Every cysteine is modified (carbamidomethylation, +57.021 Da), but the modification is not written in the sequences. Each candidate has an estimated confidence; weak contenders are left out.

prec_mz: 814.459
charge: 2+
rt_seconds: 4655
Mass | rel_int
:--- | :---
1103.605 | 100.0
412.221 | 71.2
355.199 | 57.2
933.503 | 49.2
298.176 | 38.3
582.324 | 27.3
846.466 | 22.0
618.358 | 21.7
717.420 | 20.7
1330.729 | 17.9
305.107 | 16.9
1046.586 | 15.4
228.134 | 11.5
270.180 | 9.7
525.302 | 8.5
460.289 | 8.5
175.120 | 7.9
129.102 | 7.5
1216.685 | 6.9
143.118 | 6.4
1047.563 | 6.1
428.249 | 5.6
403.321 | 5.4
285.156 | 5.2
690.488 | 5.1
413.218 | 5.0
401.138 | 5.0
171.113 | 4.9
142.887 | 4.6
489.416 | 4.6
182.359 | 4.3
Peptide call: [+27.9949]-GVIGGIGLSEVSAATIR (0.90)
PTMs: formylation on the N-terminus; Calculated monoisotopic mass: 1626.8941 Da; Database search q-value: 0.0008
Ion assignments:
175.12 y1
460.29 y4
618.36 y6
717.42 y7
846.47 y8
933.50 y9
1046.59 y10
1103.61 y11
1216.69 y12
1330.73 y14
298.18 b3
355.20 b4
412.22 b5
525.30 b6
582.32 b7
270.18 a3
143.12 internal IG-CO
171.11 internal IG
228.13 internal IGG
285.16 internal GGIG

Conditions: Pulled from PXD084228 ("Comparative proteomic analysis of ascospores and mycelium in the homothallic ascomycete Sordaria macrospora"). The biological material was derived from Sordaria macrospora. Conditions of this sample: genotype: wild type; medium: SWG medium. The digest was prepared with trypsin. Peptides were fragmented with HCD and the spectra were recorded on Q Exactive HF.